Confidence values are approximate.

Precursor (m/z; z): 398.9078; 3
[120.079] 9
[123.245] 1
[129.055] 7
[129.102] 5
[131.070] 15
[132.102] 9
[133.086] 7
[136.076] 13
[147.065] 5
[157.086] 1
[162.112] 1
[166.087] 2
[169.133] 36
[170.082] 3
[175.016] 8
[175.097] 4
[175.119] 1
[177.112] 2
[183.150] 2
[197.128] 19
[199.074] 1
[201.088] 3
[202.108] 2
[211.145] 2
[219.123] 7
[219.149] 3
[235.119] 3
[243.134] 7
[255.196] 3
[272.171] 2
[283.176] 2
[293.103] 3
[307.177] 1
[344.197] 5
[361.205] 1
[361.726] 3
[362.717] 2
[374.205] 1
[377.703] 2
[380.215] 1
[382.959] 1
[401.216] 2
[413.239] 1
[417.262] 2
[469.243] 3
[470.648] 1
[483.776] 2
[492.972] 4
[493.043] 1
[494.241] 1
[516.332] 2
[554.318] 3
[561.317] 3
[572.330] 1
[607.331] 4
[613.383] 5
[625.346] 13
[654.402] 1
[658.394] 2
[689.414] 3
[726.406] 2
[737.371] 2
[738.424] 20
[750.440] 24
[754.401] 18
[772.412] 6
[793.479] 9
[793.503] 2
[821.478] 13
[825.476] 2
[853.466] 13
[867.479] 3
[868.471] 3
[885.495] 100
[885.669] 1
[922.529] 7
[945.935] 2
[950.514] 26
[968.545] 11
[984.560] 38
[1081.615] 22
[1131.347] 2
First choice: IPVFLRHAEL
Confidence: confident, 99%
Modifications: none
Elemental formula: C57H91N15O13
Calculated monoisotopic mass: 1193.6921 Da
Mass error: +7.9 ppm
Bonds covered: 7 of 9
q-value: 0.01
Source protein: Ataxin-10 (ATXN10, Q9UBB4)
Location: 265-274
Organism: Homo sapiens
Observed mass: 1193.702 Da
Stretches of unproven order: H7-E9
Ions assigned:
- 132.102: y1
- 469.243: y4
- 235.119: y4^2+
- 625.346: y5
- 738.424: y6
- 885.495: y7
- 984.560: y8
- 1081.615: y9
- 211.145: b2
- 243.134: y2-H2O
- 607.331: y5-H2O
- 361.205: y6-NH3^2+
- 867.479: y7-H2O
- 868.471: y7-NH3
- 483.776: y8-H2O^2+
- 183.150: a2
- 169.133: internal PV-CO
- 197.128: internal PV
- 201.088: internal AE
- 344.197: internal PVF
- 417.262: internal FLR
- 516.332: internal VFLR
- 554.318: internal FLRH
- 613.383: internal PVFLR
- 750.440: internal PVFLRH
- 120.079: immonium F

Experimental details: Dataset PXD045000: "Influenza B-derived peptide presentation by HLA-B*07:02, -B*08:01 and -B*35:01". The sample was sourced from Homo sapiens. Experimental condition: strain: C1R.B*35:01; material: B-lymphoblastoid cells; genotype: transfected with HLA-B*35:01; treatment: uninfected; extract: HLA class I peptides immunopurified with W6/32 antibody; fraction: pool 9. The peptides were measured without protease digestion. The mass spectrometer was Q Exactive.